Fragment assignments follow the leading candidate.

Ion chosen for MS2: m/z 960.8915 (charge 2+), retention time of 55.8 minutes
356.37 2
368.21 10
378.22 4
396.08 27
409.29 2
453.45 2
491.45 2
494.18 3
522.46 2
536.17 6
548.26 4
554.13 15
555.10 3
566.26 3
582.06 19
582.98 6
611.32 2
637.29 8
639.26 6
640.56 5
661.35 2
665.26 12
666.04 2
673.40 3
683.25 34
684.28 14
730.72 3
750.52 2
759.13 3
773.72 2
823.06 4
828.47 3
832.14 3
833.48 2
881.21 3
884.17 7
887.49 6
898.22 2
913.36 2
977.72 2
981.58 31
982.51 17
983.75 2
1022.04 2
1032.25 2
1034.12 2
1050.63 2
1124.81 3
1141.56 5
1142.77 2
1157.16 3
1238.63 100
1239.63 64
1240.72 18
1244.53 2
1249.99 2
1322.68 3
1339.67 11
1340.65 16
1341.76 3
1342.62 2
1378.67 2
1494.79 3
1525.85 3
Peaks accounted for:
| m/z | ion |
|---|---|
| 368.21 | a_3 |
| 378.22 | b_3-H2O |
| 396.08 | b_3 |
| 409.29 | y_3 |
| 491.45 | y_8²⁺ |
| 554.13 | a_4 |
| 582.06 | b_4 |
| 582.98 | b_4 13C |
| 665.26 | b_5-H2O |
| 673.40 | y_5 |
| 683.25 | b_5 |
| 684.28 | b_5 13C |
| 981.58 | y_8 |
| 982.51 | y_8 13C |
| 1141.56 | y_9 |
| 1238.63 | y_10 |
| 1239.63 | y_10 13C |
| 1322.68 | y_11-NH3 |
| 1339.67 | y_11 |
| 1525.85 | y_12 |
Likeliest peptide: C(+39.99)DHWTPC(+57.02)PPNTYAYR
ID confidence: 75%
Runners-up: another sequence or form - 25%

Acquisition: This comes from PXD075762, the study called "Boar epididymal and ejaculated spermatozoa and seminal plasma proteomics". The sample comes from Sus scrofa domesticus. The proteins underwent trypsin digestion. Which instrument and fragmentation? LTQ Orbitrap Velos and CID. Low-resolution MS/MS; allow 0.5 m/z on fragment masses.